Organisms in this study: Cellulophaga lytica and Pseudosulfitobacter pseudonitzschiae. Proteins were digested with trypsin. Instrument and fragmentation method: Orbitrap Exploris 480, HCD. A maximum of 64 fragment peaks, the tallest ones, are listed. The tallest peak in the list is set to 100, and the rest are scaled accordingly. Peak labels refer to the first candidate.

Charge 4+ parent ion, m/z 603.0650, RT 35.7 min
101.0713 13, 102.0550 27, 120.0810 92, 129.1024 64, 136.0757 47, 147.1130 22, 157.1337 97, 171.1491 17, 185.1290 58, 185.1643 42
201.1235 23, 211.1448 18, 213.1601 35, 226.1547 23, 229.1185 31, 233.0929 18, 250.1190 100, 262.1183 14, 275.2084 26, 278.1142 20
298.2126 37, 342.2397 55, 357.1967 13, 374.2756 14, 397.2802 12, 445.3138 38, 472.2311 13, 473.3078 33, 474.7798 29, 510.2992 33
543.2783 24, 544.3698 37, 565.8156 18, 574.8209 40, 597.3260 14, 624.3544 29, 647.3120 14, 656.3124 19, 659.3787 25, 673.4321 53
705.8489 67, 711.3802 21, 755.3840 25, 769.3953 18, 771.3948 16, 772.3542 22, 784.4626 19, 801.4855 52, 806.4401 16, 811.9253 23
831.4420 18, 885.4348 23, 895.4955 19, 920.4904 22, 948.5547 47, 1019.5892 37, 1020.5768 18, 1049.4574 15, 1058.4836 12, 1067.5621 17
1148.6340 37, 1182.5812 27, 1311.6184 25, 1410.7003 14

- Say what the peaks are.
  - y1, 147.1130
- y2, 275.2084
- y3, 374.2756
- y4, 445.3138
- y6, 673.4321
- y7, 801.4855
- y8, 948.5547
- y8²⁺, 474.7798
- y9, 1019.5892
- y9²⁺, 510.2992
- y10, 1148.6340
- y10²⁺, 574.8209
- y11²⁺, 624.3544
- y15²⁺, 831.4420
- y16²⁺, 895.4955
- y16³⁺, 597.3260
- y19³⁺, 711.3802
- b2, 278.1142
- b9, 1049.4574
- y1-H2O, 129.1024
- y7-NH3, 784.4626
- y10-H2O²⁺, 565.8156
- a2, 250.1190
- internal IV-CO, 185.1643
- internal DI-CO, 201.1235
- internal IV, 213.1601
- internal DI, 229.1185
- imm(Q), 101.0713
- imm(E), 102.0550
- imm(F), 120.0810
- imm(Y), 136.0757

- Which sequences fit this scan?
  NYNDIKEGDIVEAFQEVAVKK 0.99

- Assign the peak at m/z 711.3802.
  The peak at m/z 711.3802 is y19³⁺: the last 19 residues (NDIKEGDIVEAFQEVAVKK), charge 3+.

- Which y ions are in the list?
  y1, y2, y3, y4, y6, y7, y8, y9, y10, y11, y15, y16 and y19.